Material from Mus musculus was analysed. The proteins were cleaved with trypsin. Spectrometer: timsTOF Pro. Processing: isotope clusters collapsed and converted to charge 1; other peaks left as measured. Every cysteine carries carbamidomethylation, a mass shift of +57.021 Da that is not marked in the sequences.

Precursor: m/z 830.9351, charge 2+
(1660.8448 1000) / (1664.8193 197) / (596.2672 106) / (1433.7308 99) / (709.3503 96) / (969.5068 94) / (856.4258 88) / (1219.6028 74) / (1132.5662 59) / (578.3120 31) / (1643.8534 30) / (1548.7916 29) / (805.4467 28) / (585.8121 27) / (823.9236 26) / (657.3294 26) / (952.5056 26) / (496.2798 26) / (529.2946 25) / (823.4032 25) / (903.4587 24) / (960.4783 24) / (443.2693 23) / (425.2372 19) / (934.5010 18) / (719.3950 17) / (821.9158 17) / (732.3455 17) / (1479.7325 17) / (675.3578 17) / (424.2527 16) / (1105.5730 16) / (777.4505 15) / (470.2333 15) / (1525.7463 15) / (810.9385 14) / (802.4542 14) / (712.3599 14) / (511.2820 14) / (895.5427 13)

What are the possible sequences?
#1 LNK[hydroxyisobutyryl]SYIFIYDGNK: 90%

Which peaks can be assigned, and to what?
ion	m/z
y5	596.27
y6	709.35
y7	856.43
y8	969.51
y9	1132.57
y10	1219.60
y11	1433.73
b4	529.29
b6	805.45
b7	952.51
b3-H2O	424.25
b3-NH3	425.24
b4-H2O	511.28
b7-H2O	934.50
a6	777.45
prec-H2O 2+	821.92

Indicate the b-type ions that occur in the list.
b4, b6 and b7.